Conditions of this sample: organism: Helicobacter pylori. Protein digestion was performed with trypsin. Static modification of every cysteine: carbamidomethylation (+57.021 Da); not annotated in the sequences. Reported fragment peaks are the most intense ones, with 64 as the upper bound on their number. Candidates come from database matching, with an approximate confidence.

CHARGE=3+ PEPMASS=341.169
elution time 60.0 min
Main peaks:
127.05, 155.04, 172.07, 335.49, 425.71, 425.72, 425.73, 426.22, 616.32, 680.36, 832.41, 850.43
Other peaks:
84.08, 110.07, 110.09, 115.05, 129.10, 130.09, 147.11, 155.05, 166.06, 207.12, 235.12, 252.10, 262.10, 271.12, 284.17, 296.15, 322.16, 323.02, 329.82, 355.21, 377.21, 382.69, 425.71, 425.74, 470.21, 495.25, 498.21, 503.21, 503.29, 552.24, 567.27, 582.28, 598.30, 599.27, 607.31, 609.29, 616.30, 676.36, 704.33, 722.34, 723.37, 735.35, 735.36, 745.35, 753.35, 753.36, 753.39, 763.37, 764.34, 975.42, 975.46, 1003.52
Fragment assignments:
84.08	immonium K-17
110.07	immonium H
130.09	y1-17
147.11	y1
155.04	b2-17
172.07	b2
252.10	b3-17
284.17	y2
322.16	y8^3+
335.49	precursor-17^3+
355.21	y3
425.72	y7^2+
567.27	int. PHNFA
616.32	y5
753.39	y6
850.43	y7
Proposed peptides:
1. GNPHNFAHK - firm, 99%
Mods: none | Calculated monoisotopic mass: 1020.4890 Da | Matched intensity: 39% | Bonds covered: 7 of 8 | Organism: Helicobacter pylori | Order not fixed by the main ion series: N5-F6